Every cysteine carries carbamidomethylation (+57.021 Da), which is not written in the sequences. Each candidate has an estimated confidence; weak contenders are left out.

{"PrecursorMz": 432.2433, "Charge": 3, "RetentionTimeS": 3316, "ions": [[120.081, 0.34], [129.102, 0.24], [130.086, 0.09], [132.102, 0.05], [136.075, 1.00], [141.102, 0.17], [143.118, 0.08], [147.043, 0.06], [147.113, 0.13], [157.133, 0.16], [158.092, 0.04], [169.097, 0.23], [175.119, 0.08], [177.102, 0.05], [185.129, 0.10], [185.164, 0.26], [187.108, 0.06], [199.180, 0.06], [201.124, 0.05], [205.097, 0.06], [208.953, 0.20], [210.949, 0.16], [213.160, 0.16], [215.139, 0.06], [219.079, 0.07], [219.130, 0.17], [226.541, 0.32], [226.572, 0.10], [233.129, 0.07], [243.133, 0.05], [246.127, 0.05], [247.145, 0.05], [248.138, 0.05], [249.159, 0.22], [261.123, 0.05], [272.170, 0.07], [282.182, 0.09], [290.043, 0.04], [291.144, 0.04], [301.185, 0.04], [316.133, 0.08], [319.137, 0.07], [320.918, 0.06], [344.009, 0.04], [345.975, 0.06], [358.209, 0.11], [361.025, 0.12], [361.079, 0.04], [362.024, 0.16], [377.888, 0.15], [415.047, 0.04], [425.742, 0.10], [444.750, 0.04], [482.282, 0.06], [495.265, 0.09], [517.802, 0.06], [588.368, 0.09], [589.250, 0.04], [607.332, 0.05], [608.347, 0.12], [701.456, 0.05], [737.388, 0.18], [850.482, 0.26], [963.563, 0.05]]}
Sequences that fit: {"YPAILEIHGGPK": 0.99}
Formula: C61H95N15O16
Calculated mass: 1293.7081 Da
Error: -0.0 ppm
Share of listed intensity explained: 39%
Taxon: Fervidobacterium changbaicum
Stretches of unproven order: G10-P11
Ion assignments: 147.113 [y1 +K], 301.185 [y3 +GP], 358.209 [y4 +G], 495.265 [y5 +H], 248.138 [y5 2+], 608.347 [y6 +I], 737.388 [y7 +E], 850.482 [y8 +L], 425.742 [y8 2+], 963.563 [y9 +I], 482.282 [y9 2+], 517.802 [y10 2+ +A], 377.888 [y11 3+ +P], 261.123 [b2 +YP], 129.102 [y1-H2O], 130.086 [y1-NH3], 233.129 [a2], 282.182 [int PAI], 136.075 [imm(Y)]

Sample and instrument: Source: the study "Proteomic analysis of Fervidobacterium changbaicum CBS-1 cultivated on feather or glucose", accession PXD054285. Origin (species): Fervidobacterium changbaicum. Sample details: strain: CBS-1; genome: CP026721. Digestion was done with trypsin. Acquisition instrument: Orbitrap Exploris 480.